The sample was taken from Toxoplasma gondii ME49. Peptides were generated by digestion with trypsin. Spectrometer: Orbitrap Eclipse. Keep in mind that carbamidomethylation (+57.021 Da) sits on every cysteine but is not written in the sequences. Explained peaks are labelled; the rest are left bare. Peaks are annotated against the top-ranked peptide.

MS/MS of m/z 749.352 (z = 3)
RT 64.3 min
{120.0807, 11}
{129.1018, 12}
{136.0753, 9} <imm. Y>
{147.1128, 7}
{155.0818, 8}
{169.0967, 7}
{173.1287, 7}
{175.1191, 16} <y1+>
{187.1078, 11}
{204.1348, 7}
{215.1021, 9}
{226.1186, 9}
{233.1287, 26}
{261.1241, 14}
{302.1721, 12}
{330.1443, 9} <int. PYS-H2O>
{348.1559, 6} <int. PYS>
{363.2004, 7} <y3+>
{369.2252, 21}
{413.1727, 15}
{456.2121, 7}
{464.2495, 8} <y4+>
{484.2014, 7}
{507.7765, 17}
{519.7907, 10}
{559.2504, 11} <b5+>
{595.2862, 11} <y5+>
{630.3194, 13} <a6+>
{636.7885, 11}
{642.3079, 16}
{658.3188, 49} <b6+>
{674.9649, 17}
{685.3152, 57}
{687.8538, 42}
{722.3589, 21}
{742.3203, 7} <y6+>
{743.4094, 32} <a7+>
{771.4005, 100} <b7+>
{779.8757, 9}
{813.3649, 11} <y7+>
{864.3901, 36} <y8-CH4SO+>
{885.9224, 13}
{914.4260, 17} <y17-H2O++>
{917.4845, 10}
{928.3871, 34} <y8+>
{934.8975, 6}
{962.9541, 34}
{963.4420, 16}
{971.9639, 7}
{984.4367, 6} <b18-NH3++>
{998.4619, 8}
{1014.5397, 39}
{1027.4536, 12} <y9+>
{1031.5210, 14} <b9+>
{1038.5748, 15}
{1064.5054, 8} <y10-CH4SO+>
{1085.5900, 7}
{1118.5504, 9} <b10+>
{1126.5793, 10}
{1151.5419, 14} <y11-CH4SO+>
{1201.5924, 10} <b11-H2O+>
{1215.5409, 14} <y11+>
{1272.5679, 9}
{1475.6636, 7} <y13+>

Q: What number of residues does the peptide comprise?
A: Peptide length = 20 residues.

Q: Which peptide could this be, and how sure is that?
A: RDETGVLPYSTVDAM[Oxidation]MTTSR, high, 90%; else RDETGVLPYSTVDAMM[Oxidation]TTSR, very low, 5%
The site of the modification is ambiguous.

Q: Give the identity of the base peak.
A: That peak, m/z 771.4005, is b7+: the first 7 residues (RDETGVL), charge 1+.

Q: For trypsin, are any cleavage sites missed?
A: 1 in total, after R1.

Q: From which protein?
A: Cytochrome p450 superfamily protein (TGME49_315770, S8EQL7), residues 260 to 279.